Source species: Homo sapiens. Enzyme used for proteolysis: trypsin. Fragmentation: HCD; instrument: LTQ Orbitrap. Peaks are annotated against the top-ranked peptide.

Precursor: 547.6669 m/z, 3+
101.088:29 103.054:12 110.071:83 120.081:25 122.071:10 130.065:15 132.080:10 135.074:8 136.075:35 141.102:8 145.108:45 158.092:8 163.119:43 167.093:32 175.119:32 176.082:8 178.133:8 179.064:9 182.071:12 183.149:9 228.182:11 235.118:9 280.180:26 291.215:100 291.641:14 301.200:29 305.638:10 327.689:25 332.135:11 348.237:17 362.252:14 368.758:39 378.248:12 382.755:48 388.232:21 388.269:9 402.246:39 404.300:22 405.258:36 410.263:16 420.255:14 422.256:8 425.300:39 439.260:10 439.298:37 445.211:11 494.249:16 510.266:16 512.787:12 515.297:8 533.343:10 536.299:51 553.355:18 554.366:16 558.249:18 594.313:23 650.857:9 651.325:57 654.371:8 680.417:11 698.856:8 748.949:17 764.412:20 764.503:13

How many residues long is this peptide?
It contains 10 residues.

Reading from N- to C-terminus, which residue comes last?
K (lysine).

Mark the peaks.
291.215 = y1 +K(itraq4), 405.258 = y2 +N, 536.299 = y3 +M, 651.325 = y4 +D, 764.412 = y5 +I, 680.417 = y9++, 554.366 = b2 +(itraq4)-HK(itraq4), 764.503 = b4 +PL, 382.755 = b4++, 439.298 = b5++ +L, 553.355 = b7++ +ID, 388.232 = y2-NH3, 110.071 = Imm-H, 145.108 = whole tag

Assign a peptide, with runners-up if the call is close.
(itraq4)-HK(itraq4)PLLIDMNK(itraq4)
How sure: 99%